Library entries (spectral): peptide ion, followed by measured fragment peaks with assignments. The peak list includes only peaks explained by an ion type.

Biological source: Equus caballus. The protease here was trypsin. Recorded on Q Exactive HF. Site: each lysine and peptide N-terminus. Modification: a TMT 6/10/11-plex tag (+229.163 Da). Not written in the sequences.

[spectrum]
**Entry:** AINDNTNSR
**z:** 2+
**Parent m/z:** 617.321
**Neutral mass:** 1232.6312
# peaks
112.087 ; intensité 107 "immonium R-NH3"
158.092 ; intensité 251 "y1-NH3"
175.119 ; intensité 545 "y1"
202.082 ; intensité 65 "int. NS"
216.097 ; intensité 46 "int. NT"
230.077 ; intensité 48 "int. ND"
230.170 ; intensité 999 "intact tag"
245.124 ; intensité 146 "y2-NH3"
262.151 ; intensité 108 "y2"
273.212 ; intensité 214 "a1"
301.207 ; intensité 582 "b1"
359.167 ; intensité 131 "y3-NH3"
386.297 ; intensité 113 "a2"
414.291 ; intensité 230 "b2"
477.242 ; intensité 52 "y4"
528.335 ; intensité 164 "b3"
574.257 ; intensité 97 "y5-NH3"
591.284 ; intensité 944 "y5"
608.317 ; intensité 128 "precursor-H2O 2+"
608.810 ; intensité 209 "precursor-NH3 2+"
643.361 ; intensité 639 "b4"
706.311 ; intensité 84 "y6"
757.403 ; intensité 255 "b5"
803.326 ; intensité 47 "y7-NH3"
820.354 ; intensité 129 "y7"
830.454 ; intensité 71 "a6"
840.440 ; intensité 61 "b6-H2O"
858.448 ; intensité 108 "b6"
933.438 ; intensité 256 "y8"
972.497 ; intensité 110 "b7"
Chance of being right: 0.99

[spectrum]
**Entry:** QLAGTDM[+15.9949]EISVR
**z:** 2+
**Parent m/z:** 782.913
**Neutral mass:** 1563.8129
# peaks
112.087 ; intensité 20 "immonium R-NH3"
158.092 ; intensité 34 "y1-NH3"
175.119 ; intensité 204 "y1"
230.170 ; intensité 319 "intact tag"
257.160 ; intensité 25 "y2-NH3"
274.187 ; intensité 23 "y2"
330.233 ; intensité 91 "a1"
344.192 ; intensité 28 "y3-NH3"
358.228 ; intensité 209 "b1"
361.219 ; intensité 21 "y3"
443.317 ; intensité 32 "a2"
471.312 ; intensité 105 "b2"
474.303 ; intensité 87 "y4"
542.349 ; intensité 75 "b3"
599.371 ; intensité 36 "b4"
603.344 ; intensité 25 "y5"
686.383 ; intensité 160 "y6-CH4SO"
750.915 ; intensité 999 "precursor-CH4SO 2+"
787.452 ; intensité 31 "a6"
815.445 ; intensité 128 "b6"
898.482 ; intensité 24 "b7-CH4SO"
959.478 ; intensité 60 "y9-CH4SO"
1027.525 ; intensité 85 "b8-CH4SO"
1030.516 ; intensité 90 "y10-CH4SO"
1143.599 ; intensité 110 "y11-CH4SO"
1227.640 ; intensité 18 "b10-CH4SO"
Chance of being right: 0.99

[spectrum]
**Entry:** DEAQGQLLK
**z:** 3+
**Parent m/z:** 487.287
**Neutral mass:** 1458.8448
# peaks
158.092 ; intensité 24 "int. QG-CO"
186.087 ; intensité 220 "int. QG"
230.170 ; intensité 330 "intact tag"
345.197 ; intensité 207 "b1"
359.249 ; intensité 22 "y1-NH3"
376.275 ; intensité 999 "y1"
446.244 ; intensité 124 "a2"
474.239 ; intensité 523 "b2"
489.359 ; intensité 949 "y2"
517.282 ; intensité 132 "a3"
527.266 ; intensité 82 "b3-H2O"
545.276 ; intensité 741 "b3"
602.443 ; intensité 316 "y3"
645.339 ; intensité 107 "a4"
673.334 ; intensité 334 "b4"
713.329 ; intensité 25 "b5-NH3"
713.475 ; intensité 35 "y4-NH3"
730.356 ; intensité 215 "b5"
770.497 ; intensité 31 "y5-NH3"
787.523 ; intensité 42 "y5"
830.420 ; intensité 100 "a6"
841.387 ; intensité 34 "b6-NH3"
858.415 ; intensité 207 "b6"
Chance of being right: 0.99

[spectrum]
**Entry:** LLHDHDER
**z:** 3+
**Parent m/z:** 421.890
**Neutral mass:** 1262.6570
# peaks
110.071 ; intensité 999 "immonium H"
112.087 ; intensité 31 "immonium R-NH3"
158.092 ; intensité 33 "y1-NH3"
175.119 ; intensité 185 "y1"
225.098 ; intensité 39 "int. HD-CO"
230.170 ; intensité 171 "intact tag"
251.150 ; intensité 11 "int. LH"
253.093 ; intensité 148 "int. HD"
278.627 ; intensité 87 "y4 2+"
286.150 ; intensité 20 "y2-H2O"
287.135 ; intensité 21 "y2-NH3"
297.202 ; intensité 40 "b3 2+"
304.161 ; intensité 393 "y2"
315.259 ; intensité 102 "a1"
327.135 ; intensité 12 "y5-H2O 2+"
336.140 ; intensité 23 "y5 2+"
343.254 ; intensité 338 "b1"
354.715 ; intensité 29 "b4 2+"
368.120 ; intensité 31 "int. DHD"
382.136 ; intensité 11 "int. HDE"
402.161 ; intensité 11 "y3-NH3"
404.670 ; intensité 24 "y6 2+"
415.889 ; intensité 14 "precursor-H2O 3+"
419.188 ; intensité 107 "y3"
428.343 ; intensité 56 "a2"
456.337 ; intensité 332 "b2"
480.757 ; intensité 23 "b6 2+"
505.178 ; intensité 12 "int. HDHD"
539.220 ; intensité 14 "y4-NH3"
556.247 ; intensité 140 "y4"
565.402 ; intensité 20 "a3"
593.397 ; intensité 26 "b3"
653.263 ; intensité 15 "y5-H2O"
671.273 ; intensité 85 "y5"
708.423 ; intensité 67 "b4"
808.333 ; intensité 22 "y6"
921.417 ; intensité 10 "y7"
Chance of being right: 0.99

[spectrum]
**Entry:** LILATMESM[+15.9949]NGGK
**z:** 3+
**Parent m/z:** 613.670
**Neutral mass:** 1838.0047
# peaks
230.170 ; intensité 999 "intact tag"
315.259 ; intensité 81 "a1"
343.254 ; intensité 235 "b1"
376.275 ; intensité 371 "y1"
433.297 ; intensité 199 "y2"
456.338 ; intensité 309 "b2"
490.318 ; intensité 411 "y3"
569.422 ; intensité 309 "b3"
587.334 ; intensité 140 "y4-NH3"
604.361 ; intensité 316 "y4"
640.459 ; intensité 437 "b4"
723.496 ; intensité 231 "b5-H2O"
741.506 ; intensité 503 "b5"
774.431 ; intensité 82 "y6-CH4SO"
854.538 ; intensité 54 "b6-H2O"
872.545 ; intensité 80 "b6"
1001.590 ; intensité 76 "b7"
Chance of being right: 0.99

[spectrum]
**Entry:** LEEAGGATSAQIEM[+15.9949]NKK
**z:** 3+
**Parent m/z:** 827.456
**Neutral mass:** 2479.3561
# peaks
230.170 ; intensité 449 "intact tag"
315.259 ; intensité 77 "a1"
343.254 ; intensité 118 "b1"
376.275 ; intensité 111 "y1"
424.292 ; intensité 34 "y3 2+"
444.301 ; intensité 32 "a2"
472.296 ; intensité 131 "b2"
573.346 ; intensité 53 "a3"
601.339 ; intensité 176 "b3"
672.376 ; intensité 100 "b4"
729.398 ; intensité 55 "b5"
733.534 ; intensité 32 "y2"
786.419 ; intensité 113 "b6"
806.126 ; intensité 999 "precursor-CH4SO 3+"
847.577 ; intensité 48 "y3"
857.456 ; intensité 116 "b7"
930.613 ; intensité 98 "y4-CH4SO"
958.504 ; intensité 62 "b8"
1027.526 ; intensité 37 "b9-H2O"
1045.535 ; intensité 59 "b9"
1059.656 ; intensité 139 "y5-CH4SO"
1116.571 ; intensité 66 "b10"
1123.657 ; intensité 30 "y5"
1172.740 ; intensité 59 "y6-CH4SO"
1244.631 ; intensité 85 "b11"
1357.713 ; intensité 34 "b12"
1486.758 ; intensité 30 "b13"
Chance of being right: 0.99